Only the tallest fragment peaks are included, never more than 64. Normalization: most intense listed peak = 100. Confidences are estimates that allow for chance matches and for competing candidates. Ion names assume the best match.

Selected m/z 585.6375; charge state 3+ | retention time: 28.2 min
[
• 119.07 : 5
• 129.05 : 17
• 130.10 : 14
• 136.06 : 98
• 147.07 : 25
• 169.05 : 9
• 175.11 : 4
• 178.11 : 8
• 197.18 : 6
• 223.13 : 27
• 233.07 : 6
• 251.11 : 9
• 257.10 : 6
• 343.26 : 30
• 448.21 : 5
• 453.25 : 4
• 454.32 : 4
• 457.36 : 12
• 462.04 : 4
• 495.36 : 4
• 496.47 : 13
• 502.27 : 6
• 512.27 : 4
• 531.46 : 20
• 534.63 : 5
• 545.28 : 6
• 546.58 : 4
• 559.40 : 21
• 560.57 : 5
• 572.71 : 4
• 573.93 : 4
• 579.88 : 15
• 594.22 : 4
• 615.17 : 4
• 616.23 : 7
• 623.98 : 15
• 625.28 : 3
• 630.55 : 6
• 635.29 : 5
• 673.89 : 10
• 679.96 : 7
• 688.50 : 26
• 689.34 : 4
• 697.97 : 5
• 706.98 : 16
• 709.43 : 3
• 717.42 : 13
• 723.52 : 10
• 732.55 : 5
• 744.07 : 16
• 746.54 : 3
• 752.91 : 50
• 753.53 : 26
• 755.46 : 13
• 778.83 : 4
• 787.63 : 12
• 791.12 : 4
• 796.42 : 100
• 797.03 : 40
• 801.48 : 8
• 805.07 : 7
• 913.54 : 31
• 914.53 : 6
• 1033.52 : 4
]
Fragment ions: y1-H2O 129.05; imm(Y) 136.06; y1 147.07; a2 223.13; b2-H2O 233.07; b2 251.11; y3 343.26; y8^2 495.36; y9^2 559.40; prec-H2O^3 579.88; y10^2 623.98; y5 635.29; y11^2 688.50; b11^2 706.98; y6-NH3 717.42; y12-H2O^2 744.07; y12^2 752.91; b12^2 755.46; y13-H2O^2 787.63; y13^2 796.42; b13^2 805.07
Peptide: YSEEEKRVVYEPVK, 99%
Elemental formula: C79H123N19O26
Calculated monoisotopic mass: 1753.8887 Da
Precursor error: +1.1 ppm
Matched intensity: 60%
Bond coverage: 10 of 13
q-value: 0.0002
Protein: NADH-quinone oxidoreductase subunit C (nuoC, A0A7Y7QS22)
Location: 164-177
Precursor neutral mass: 1753.891 Da
Residues the ladder does not order: R7-V9, Y10-E11

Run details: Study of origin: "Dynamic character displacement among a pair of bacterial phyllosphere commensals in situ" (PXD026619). The study's record names Rhizobium sp. Leaf68 and Sphingomonas sp. Leaf257. Two leaf commensal bacteria, Sphingomonas Leaf257 and Rhizobium Leaf68, were recovered from Arabidopsis phyllosphere after mono- or co-colonization and their proteomes compared. Growth on agar served as a reference to in planta conditions. The aim was to test whether co-occurrence shifts proteome allocation. The digestion used trypsin. Measured on Orbitrap Fusion (HCD). Expect fragment mass errors of up to 0.5 m/z.